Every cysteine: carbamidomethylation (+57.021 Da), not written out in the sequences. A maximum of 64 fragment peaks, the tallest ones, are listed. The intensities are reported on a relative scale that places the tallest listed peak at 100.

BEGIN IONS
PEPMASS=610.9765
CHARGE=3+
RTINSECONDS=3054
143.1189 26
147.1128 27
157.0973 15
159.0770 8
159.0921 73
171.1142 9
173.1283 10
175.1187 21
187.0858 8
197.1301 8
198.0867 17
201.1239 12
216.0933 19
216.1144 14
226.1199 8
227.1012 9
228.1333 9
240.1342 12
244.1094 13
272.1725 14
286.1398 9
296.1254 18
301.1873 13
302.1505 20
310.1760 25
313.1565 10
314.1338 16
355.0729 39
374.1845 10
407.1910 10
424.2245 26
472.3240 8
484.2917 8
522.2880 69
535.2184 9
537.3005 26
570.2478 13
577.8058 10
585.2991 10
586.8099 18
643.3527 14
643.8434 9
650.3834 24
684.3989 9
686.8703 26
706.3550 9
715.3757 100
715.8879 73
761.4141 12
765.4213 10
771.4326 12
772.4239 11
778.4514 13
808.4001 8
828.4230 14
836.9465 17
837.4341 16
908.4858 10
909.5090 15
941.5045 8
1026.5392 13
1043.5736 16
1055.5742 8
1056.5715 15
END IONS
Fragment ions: b2 (159.08), immonium W (159.09), y1 (175.12), b3-H2O (198.09), y2 (272.17), y8 2+ (522.29), y9-H2O 2+ (577.81), y9 2+ (586.81), y10 2+ (643.35), y11 2+ (686.87), y12 2+ (715.38), y14-NH3 2+ (828.42), y8-NH3 (1026.54), y8 (1043.57)
Proposed peptide: ASGWGSIEPEEFLRPR
How sure: secure
Other possibilities: n/a
Mods: none | Molecular formula: C82H123N23O25 | Calculated mass: 1829.9060 Da | Mass error: +0.9 ppm | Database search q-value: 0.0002 | Protein match: Kallikrein-2 (KLK2, P20151) | Residues: 154-169 | Neutral mass: 1829.908 Da | Specificity: one end was not made by the enzyme

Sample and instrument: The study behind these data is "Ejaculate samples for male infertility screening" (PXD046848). In terms of species, the sample is from Homo sapiens. Experimental condition: material: whole ejaculate; clinical group: healthy normozoospermic fertile. The digestion used trypsin. Spectra were acquired on Q Exactive HF.